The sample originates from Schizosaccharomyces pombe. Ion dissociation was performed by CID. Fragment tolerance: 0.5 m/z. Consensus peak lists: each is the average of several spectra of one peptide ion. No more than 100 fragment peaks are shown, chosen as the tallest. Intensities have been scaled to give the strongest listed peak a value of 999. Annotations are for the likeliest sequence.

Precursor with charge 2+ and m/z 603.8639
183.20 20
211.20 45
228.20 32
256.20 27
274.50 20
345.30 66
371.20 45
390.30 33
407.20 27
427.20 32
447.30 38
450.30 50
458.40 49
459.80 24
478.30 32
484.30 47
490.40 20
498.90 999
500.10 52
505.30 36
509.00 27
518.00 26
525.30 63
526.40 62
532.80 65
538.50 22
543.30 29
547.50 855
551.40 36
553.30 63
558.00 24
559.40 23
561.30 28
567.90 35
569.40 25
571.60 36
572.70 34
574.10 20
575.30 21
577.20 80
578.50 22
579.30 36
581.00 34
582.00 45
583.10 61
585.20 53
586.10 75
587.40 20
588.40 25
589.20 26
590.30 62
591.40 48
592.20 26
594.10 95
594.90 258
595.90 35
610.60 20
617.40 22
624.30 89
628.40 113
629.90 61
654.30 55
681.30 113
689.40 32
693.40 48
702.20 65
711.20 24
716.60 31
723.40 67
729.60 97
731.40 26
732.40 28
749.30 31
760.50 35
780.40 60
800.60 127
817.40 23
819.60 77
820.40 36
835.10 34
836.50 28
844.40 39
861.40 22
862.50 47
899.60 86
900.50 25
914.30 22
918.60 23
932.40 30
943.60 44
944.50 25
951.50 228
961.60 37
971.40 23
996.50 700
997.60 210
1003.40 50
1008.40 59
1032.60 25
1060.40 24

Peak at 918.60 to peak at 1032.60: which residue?
Gap 114.00: asparagine (N), residue mass 114.04.

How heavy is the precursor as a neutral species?
1205.713 Da. Working: subtract the proton mass 1.00728 from the m/z, then multiply by 2.

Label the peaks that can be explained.
y5 590.30 | y6 689.40 | y8 899.60 | y9 996.50 | y9++ 498.90 | y10++ 547.50 | b2 211.20 | b6 617.40 | b9 918.60 | b10 1032.60 | a2 183.20 | precursor-H2O++ 594.90 | y9 13C 997.60

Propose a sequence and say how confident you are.
IPPPLVSTLNR (98%)

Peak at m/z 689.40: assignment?
The signal at m/z 689.40 is annotated y6: the last 6 residues (VSTLNR), charge 1+.

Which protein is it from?
Uncharacterized protein C6C3.09 (SPAC6C3.09, Q10312), residues 206 to 216.

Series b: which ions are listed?
b2, b6, b9 and b10.